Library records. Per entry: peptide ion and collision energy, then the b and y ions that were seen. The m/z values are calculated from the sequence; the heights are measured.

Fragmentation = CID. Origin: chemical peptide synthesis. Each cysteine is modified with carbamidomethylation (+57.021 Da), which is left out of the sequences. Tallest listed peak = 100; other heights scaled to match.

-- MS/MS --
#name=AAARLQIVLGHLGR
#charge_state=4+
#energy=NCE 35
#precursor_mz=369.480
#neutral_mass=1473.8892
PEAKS
m/z 143.081 | int 4 | ann b2
m/z 173.116 | int 1 | ann y3^2
m/z 175.119 | int 1 | ann y1
m/z 214.119 | int 1 | ann b3
m/z 218.134 | int 1 | ann y6^3
m/z 232.140 | int 1 | ann y2
m/z 241.645 | int 1 | ann y4^2
m/z 242.156 | int 1 | ann b5^2
m/z 270.156 | int 1 | ann y5^2
m/z 288.852 | int 1 | ann y8^3
m/z 306.185 | int 2 | ann b6^2
m/z 326.698 | int 4 | ann y6^2
m/z 331.538 | int 1 | ann y9^3
m/z 345.224 | int 1 | ann y3
m/z 362.727 | int 1 | ann b7^2
m/z 369.233 | int 1 | ann y10^3
m/z 376.232 | int 2 | ann y7^2
m/z 377.565 | int 1 | ann b11^3
m/z 412.261 | int 1 | ann b8^2
m/z 415.259 | int 1 | ann b12^3
m/z 421.267 | int 2 | ann y11^3
m/z 432.774 | int 3 | ann y8^2
m/z 444.946 | int 100 | ann y12^3
m/z 468.625 | int 25 | ann y13^3
m/z 468.803 | int 25 | ann b9^2
m/z 482.283 | int 1 | ann y4
m/z 483.304 | int 1 | ann b5
m/z 496.804 | int 1 | ann y9^2
m/z 497.314 | int 1 | ann b10^2
m/z 539.305 | int 1 | ann y5
m/z 553.346 | int 1 | ann y10^2
m/z 611.362 | int 1 | ann b6
m/z 622.385 | int 1 | ann b12^2
m/z 631.396 | int 1 | ann y11^2
m/z 652.389 | int 1 | ann y6
m/z 666.915 | int 1 | ann y12^2
m/z 724.446 | int 1 | ann b7
m/z 751.457 | int 1 | ann y7
m/z 823.515 | int 1 | ann b8
m/z 864.541 | int 1 | ann y8
m/z 936.599 | int 1 | ann b9

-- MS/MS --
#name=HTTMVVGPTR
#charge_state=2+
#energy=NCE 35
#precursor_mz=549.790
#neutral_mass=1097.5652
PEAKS
m/z 175.119 | int 12 | ann y1
m/z 239.114 | int 36 | ann b2
m/z 265.158 | int 1 | ann y5^2
m/z 276.167 | int 5 | ann y2
m/z 335.173 | int 1 | ann b6^2
m/z 340.162 | int 4 | ann b3
m/z 373.219 | int 8 | ann y3
m/z 380.213 | int 2 | ann y7^2
m/z 412.210 | int 12 | ann b8^2
m/z 430.241 | int 28 | ann y4
m/z 462.734 | int 4 | ann b9^2
m/z 471.202 | int 13 | ann b4
m/z 481.260 | int 6 | ann y9^2
m/z 529.309 | int 40 | ann y5
m/z 570.270 | int 12 | ann b5
m/z 628.378 | int 18 | ann y6
m/z 669.339 | int 20 | ann b6
m/z 726.360 | int 11 | ann b7
m/z 759.418 | int 21 | ann y7
m/z 823.413 | int 5 | ann b8
m/z 860.466 | int 100 | ann y8
m/z 924.461 | int 7 | ann b9
m/z 961.514 | int 42 | ann y9

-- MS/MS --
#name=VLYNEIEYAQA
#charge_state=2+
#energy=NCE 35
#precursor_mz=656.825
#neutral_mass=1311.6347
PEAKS
m/z 213.160 | int 2 | ann b2
m/z 218.114 | int 7 | ann y2
m/z 289.151 | int 3 | ann y3
m/z 376.223 | int 3 | ann b3
m/z 452.214 | int 100 | ann y4
m/z 490.266 | int 5 | ann b4
m/z 581.257 | int 24 | ann y5
m/z 619.309 | int 28 | ann b5
m/z 694.341 | int 7 | ann y6
m/z 732.393 | int 27 | ann b6
m/z 823.383 | int 2 | ann y7
m/z 861.435 | int 16 | ann b7
m/z 937.426 | int 5 | ann y8
m/z 1024.499 | int 8 | ann b8
m/z 1095.536 | int 8 | ann b9
m/z 1100.490 | int 1 | ann y9
m/z 1213.573 | int 5 | ann y10

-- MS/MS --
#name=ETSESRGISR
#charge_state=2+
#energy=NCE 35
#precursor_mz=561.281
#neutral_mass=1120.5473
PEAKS
m/z 175.119 | int 25 | ann y1
m/z 231.098 | int 11 | ann b2
m/z 262.151 | int 12 | ann y2
m/z 294.682 | int 3 | ann y5^2
m/z 318.130 | int 3 | ann b3
m/z 338.198 | int 63 | ann y6^2
m/z 374.167 | int 26 | ann b7^2
m/z 375.235 | int 22 | ann y3
m/z 432.257 | int 38 | ann y4
m/z 446.236 | int 100 | ann y8^2
m/z 447.172 | int 32 | ann b4
m/z 474.225 | int 21 | ann b9^2
m/z 496.760 | int 83 | ann y9^2
m/z 588.358 | int 40 | ann y5
m/z 675.390 | int 15 | ann y6
m/z 690.305 | int 34 | ann b6
m/z 747.327 | int 21 | ann b7
m/z 804.432 | int 9 | ann y7
m/z 860.411 | int 34 | ann b8
m/z 947.443 | int 30 | ann b9
m/z 992.512 | int 16 | ann y9

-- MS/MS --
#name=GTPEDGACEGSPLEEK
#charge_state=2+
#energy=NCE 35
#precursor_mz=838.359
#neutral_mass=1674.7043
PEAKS
m/z 276.155 | int 1 | ann y2
m/z 385.172 | int 1 | ann b4
m/z 405.198 | int 1 | ann y3
m/z 500.199 | int 2 | ann b5
m/z 518.282 | int 1 | ann y4
m/z 557.220 | int 1 | ann b6
m/z 588.764 | int 1 | ann y11^2
m/z 615.335 | int 9 | ann y5
m/z 628.257 | int 1 | ann b7
m/z 646.277 | int 1 | ann y12^2
m/z 702.367 | int 3 | ann y6
m/z 759.325 | int 100 | ann y14^2
m/z 759.388 | int 100 | ann y7
m/z 788.288 | int 2 | ann b8
m/z 809.849 | int 2 | ann y15^2
m/z 888.431 | int 4 | ann y8
m/z 917.331 | int 3 | ann b9
m/z 974.352 | int 1 | ann b10
m/z 1048.462 | int 6 | ann y9
m/z 1061.384 | int 4 | ann b11
m/z 1119.499 | int 2 | ann y10
m/z 1158.437 | int 1 | ann b12
m/z 1176.520 | int 11 | ann y11
m/z 1271.521 | int 2 | ann b13
m/z 1291.547 | int 4 | ann y12
m/z 1400.563 | int 2 | ann b14
m/z 1420.590 | int 1 | ann y13
m/z 1517.642 | int 1 | ann y14
m/z 1529.606 | int 1 | ann b15

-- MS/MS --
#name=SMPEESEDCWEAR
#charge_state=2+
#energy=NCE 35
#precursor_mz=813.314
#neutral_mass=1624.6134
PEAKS
m/z 246.156 | int 1 | ann y2
m/z 316.133 | int 1 | ann b3
m/z 375.199 | int 1 | ann y3
m/z 445.175 | int 1 | ann b4
m/z 483.193 | int 1 | ann y7^2
m/z 561.278 | int 1 | ann y4
m/z 574.218 | int 1 | ann b5
m/z 591.230 | int 1 | ann y9^2
m/z 661.250 | int 1 | ann b6
m/z 704.278 | int 100 | ann y11^2
m/z 721.309 | int 2 | ann y5
m/z 769.798 | int 1 | ann y12^2
m/z 790.292 | int 2 | ann b7
m/z 836.336 | int 3 | ann y6
m/z 905.319 | int 1 | ann b8
m/z 965.378 | int 2 | ann y7
m/z 1052.410 | int 5 | ann y8
m/z 1065.350 | int 1 | ann b9
m/z 1181.453 | int 2 | ann y9
m/z 1251.429 | int 1 | ann b10
m/z 1310.495 | int 1 | ann y10
m/z 1380.472 | int 1 | ann b11
m/z 1407.548 | int 3 | ann y11
m/z 1451.509 | int 1 | ann b12

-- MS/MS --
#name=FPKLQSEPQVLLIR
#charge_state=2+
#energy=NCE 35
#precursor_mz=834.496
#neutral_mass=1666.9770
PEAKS
m/z 245.128 | int 1 | ann b2
m/z 288.203 | int 2 | ann y2
m/z 373.223 | int 8 | ann b3
m/z 401.287 | int 6 | ann y3
m/z 419.779 | int 1 | ann y7^2
m/z 484.300 | int 2 | ann y8^2
m/z 486.307 | int 14 | ann b4
m/z 514.371 | int 6 | ann y4
m/z 528.280 | int 1 | ann b9^2
m/z 591.846 | int 1 | ann y10^2
m/z 613.440 | int 4 | ann y5
m/z 614.366 | int 11 | ann b5
m/z 634.356 | int 1 | ann b11^2
m/z 648.388 | int 1 | ann y11^2
m/z 701.398 | int 8 | ann b6
m/z 712.435 | int 100 | ann y12^2
m/z 741.498 | int 2 | ann y6
m/z 747.440 | int 10 | ann b13^2
m/z 760.962 | int 28 | ann y13^2
m/z 838.551 | int 18 | ann y7
m/z 927.493 | int 1 | ann b8
m/z 967.594 | int 16 | ann y8
m/z 1054.625 | int 47 | ann y9
m/z 1055.552 | int 20 | ann b9
m/z 1154.620 | int 5 | ann b10
m/z 1182.684 | int 44 | ann y10
m/z 1267.704 | int 5 | ann b11
m/z 1295.768 | int 31 | ann y11
m/z 1380.789 | int 3 | ann b12
m/z 1423.863 | int 7 | ann y12
m/z 1493.873 | int 5 | ann b13
m/z 1520.916 | int 1 | ann y13

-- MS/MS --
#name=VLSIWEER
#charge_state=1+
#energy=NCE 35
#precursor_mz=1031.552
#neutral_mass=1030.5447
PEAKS
m/z 300.192 | int 12 | ann b3
m/z 304.162 | int 71 | ann y2
m/z 413.276 | int 7 | ann b4
m/z 433.204 | int 14 | ann y3
m/z 599.355 | int 37 | ann b5
m/z 619.283 | int 48 | ann y4
m/z 728.398 | int 62 | ann b6
m/z 732.367 | int 54 | ann y5
m/z 819.400 | int 100 | ann y6
m/z 857.440 | int 39 | ann b7
m/z 932.484 | int 28 | ann y7

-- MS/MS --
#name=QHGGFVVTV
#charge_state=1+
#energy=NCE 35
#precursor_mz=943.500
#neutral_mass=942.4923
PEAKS
m/z 266.125 | int 1 | ann b2
m/z 318.202 | int 1 | ann y3
m/z 323.146 | int 1 | ann b3
m/z 380.168 | int 1 | ann b4
m/z 417.271 | int 2 | ann y4
m/z 527.236 | int 9 | ann b5
m/z 564.339 | int 2 | ann y5
m/z 621.361 | int 2 | ann y6
m/z 626.305 | int 41 | ann b6
m/z 678.382 | int 18 | ann y7
m/z 725.373 | int 100 | ann b7
m/z 815.441 | int 6 | ann y8
m/z 826.421 | int 43 | ann b8

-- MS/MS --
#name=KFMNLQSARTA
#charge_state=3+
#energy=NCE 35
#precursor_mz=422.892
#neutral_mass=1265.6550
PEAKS
m/z 191.103 | int 1 | ann y2
m/z 204.109 | int 1 | ann b3^2
m/z 209.624 | int 1 | ann y4^2
m/z 253.140 | int 11 | ann y5^2
m/z 261.131 | int 1 | ann b4^2
m/z 276.171 | int 3 | ann b2
m/z 317.169 | int 29 | ann y6^2
m/z 317.673 | int 29 | ann b5^2
m/z 347.204 | int 7 | ann y3
m/z 373.711 | int 14 | ann y7^2
m/z 381.702 | int 47 | ann b6^2
m/z 407.211 | int 31 | ann b3
m/z 418.241 | int 18 | ann y4
m/z 430.733 | int 3 | ann y8^2
m/z 460.737 | int 2 | ann b8^2
m/z 496.253 | int 1 | ann y9^2
m/z 505.273 | int 100 | ann y5
m/z 521.254 | int 28 | ann b4
m/z 538.787 | int 3 | ann b9^2
m/z 569.787 | int 5 | ann y10^2
m/z 589.311 | int 10 | ann b10^2
m/z 633.331 | int 9 | ann y6
m/z 634.338 | int 32 | ann b5
m/z 746.416 | int 1 | ann y7
m/z 762.397 | int 6 | ann b6
m/z 849.429 | int 1 | ann b7
m/z 860.458 | int 1 | ann y8
m/z 920.466 | int 1 | ann b8

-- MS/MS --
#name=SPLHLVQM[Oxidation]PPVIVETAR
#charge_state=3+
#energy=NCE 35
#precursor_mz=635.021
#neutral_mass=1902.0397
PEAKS
m/z 185.092 | int 1 | ann b2
m/z 218.121 | int 1 | ann b4^2
m/z 246.156 | int 1 | ann y2
m/z 288.161 | int 1 | ann y5^2
m/z 298.176 | int 1 | ann b3
m/z 324.197 | int 1 | ann b6^2
m/z 344.703 | int 1 | ann y6^2
m/z 347.204 | int 3 | ann y3
m/z 388.227 | int 2 | ann b7^2
m/z 394.237 | int 1 | ann y7^2
m/z 435.235 | int 1 | ann b4
m/z 442.764 | int 3 | ann y8^2
m/z 461.744 | int 19 | ann b8^2
m/z 476.246 | int 10 | ann y4
m/z 491.290 | int 100 | ann y9^2
m/z 510.271 | int 7 | ann b9^2
m/z 548.319 | int 3 | ann b5
m/z 558.797 | int 8 | ann b10^2
m/z 564.808 | int 12 | ann y10^2
m/z 575.315 | int 26 | ann y5
m/z 608.331 | int 67 | ann b11^2
m/z 628.837 | int 1 | ann y11^2
m/z 647.388 | int 7 | ann b6
m/z 664.873 | int 31 | ann b12^2
m/z 678.371 | int 2 | ann y12^2
m/z 688.399 | int 48 | ann y6
m/z 714.408 | int 12 | ann b13^2
m/z 734.913 | int 1 | ann y13^2
m/z 775.446 | int 14 | ann b7
m/z 778.929 | int 3 | ann b14^2
m/z 787.467 | int 8 | ann y7
m/z 803.443 | int 2 | ann y14^2
m/z 829.453 | int 2 | ann b15^2
m/z 864.971 | int 1 | ann b16^2
m/z 884.520 | int 20 | ann y8
m/z 908.511 | int 1 | ann y16^2
m/z 922.482 | int 59 | ann b8
m/z 981.573 | int 31 | ann y9
m/z 1019.534 | int 1 | ann b9
m/z 1116.587 | int 1 | ann b10
m/z 1128.608 | int 1 | ann y10
m/z 1215.655 | int 1 | ann b11
m/z 1256.667 | int 1 | ann y11
m/z 1328.740 | int 1 | ann b12

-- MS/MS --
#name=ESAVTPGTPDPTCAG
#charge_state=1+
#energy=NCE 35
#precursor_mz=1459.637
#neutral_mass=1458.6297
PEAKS
m/z 505.208 | int 9 | ann y5
m/z 585.288 | int 1 | ann b6
m/z 620.234 | int 1 | ann y6
m/z 642.309 | int 2 | ann b7
m/z 717.287 | int 24 | ann y7
m/z 743.357 | int 1 | ann b8
m/z 818.335 | int 3 | ann y8
m/z 840.410 | int 1 | ann b9
m/z 875.356 | int 3 | ann y9
m/z 955.437 | int 6 | ann b10
m/z 972.409 | int 100 | ann y10
m/z 1052.490 | int 1 | ann b11
m/z 1073.457 | int 42 | ann y11
m/z 1153.537 | int 2 | ann b12
m/z 1172.525 | int 4 | ann y12
m/z 1243.562 | int 3 | ann y13
m/z 1313.568 | int 2 | ann b13
m/z 1330.594 | int 1 | ann y14
m/z 1384.605 | int 8 | ann b14

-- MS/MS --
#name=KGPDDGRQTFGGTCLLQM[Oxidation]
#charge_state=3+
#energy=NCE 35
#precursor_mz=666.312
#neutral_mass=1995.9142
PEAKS
m/z 257.119 | int 1 | ann b5^2
m/z 283.176 | int 1 | ann b3
m/z 294.112 | int 9 | ann y2
m/z 363.680 | int 1 | ann b7^2
m/z 398.203 | int 1 | ann b4
m/z 407.196 | int 4 | ann y3
m/z 478.233 | int 2 | ann b9^2
m/z 513.230 | int 1 | ann b5
m/z 520.280 | int 2 | ann y4
m/z 551.767 | int 3 | ann b10^2
m/z 570.252 | int 2 | ann b6
m/z 580.278 | int 2 | ann b11^2
m/z 608.789 | int 2 | ann b12^2
m/z 659.313 | int 2 | ann b13^2
m/z 680.311 | int 1 | ann y5
m/z 714.342 | int 1 | ann y12^2
m/z 726.353 | int 1 | ann b7
m/z 739.328 | int 8 | ann b14^2
m/z 742.853 | int 1 | ann y13^2
m/z 781.358 | int 1 | ann y6
m/z 795.870 | int 30 | ann b15^2
m/z 800.366 | int 1 | ann y14^2
m/z 838.380 | int 2 | ann y7
m/z 852.412 | int 96 | ann b16^2
m/z 854.411 | int 2 | ann b8
m/z 895.401 | int 2 | ann y8
m/z 906.406 | int 1 | ann y16^2
m/z 916.441 | int 100 | ann b17^2
m/z 934.917 | int 2 | ann y17^2
m/z 955.459 | int 1 | ann b9
m/z 1042.470 | int 1 | ann y9
m/z 1102.528 | int 1 | ann b10
m/z 1143.517 | int 1 | ann y10
m/z 1159.549 | int 1 | ann b11
m/z 1216.571 | int 1 | ann b12